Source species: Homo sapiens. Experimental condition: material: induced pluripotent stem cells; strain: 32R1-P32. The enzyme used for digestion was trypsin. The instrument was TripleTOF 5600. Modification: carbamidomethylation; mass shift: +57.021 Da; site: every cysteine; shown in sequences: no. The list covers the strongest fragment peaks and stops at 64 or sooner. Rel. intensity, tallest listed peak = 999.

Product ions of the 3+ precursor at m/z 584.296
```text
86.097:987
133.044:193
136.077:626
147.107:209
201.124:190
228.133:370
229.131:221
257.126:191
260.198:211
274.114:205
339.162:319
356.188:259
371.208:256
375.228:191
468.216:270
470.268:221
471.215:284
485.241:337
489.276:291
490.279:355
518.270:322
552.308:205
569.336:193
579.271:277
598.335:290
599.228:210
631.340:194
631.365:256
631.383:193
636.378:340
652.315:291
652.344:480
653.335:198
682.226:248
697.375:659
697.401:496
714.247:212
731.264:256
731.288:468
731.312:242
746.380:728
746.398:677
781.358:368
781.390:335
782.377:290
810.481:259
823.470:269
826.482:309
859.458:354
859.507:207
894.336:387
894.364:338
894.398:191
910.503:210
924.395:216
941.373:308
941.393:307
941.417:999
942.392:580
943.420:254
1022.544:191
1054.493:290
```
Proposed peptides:
  VQQVELICEYNDLK | 99%
PTMs: only the fixed ones
Formula: C76H123N19O26S
Calculated monoisotopic mass: 1749.8607 Da
Share of listed intensity explained: 26%
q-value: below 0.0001
Source protein: Putative E3 ubiquitin-protein ligase UBR7 (UBR7, Q8N806)
Position in protein: 367-380
Species: Homo sapiens
Order taken from the database: V1-Q2, V4-L6, E9-Y10, L13-K14
Identified fragments: imm(L/I) = 86.097 | imm(C(cam)) = 133.044 | imm(Y) = 136.077 | b2 = 228.133 | y2 = 260.198 | b3-NH3 = 339.162 | b3 = 356.188 | y3 = 375.228 | y4 = 489.276 | b6 = 697.375 | y6 = 781.358 | b7 = 810.481 | y7 = 941.393 | y8 = 1054.493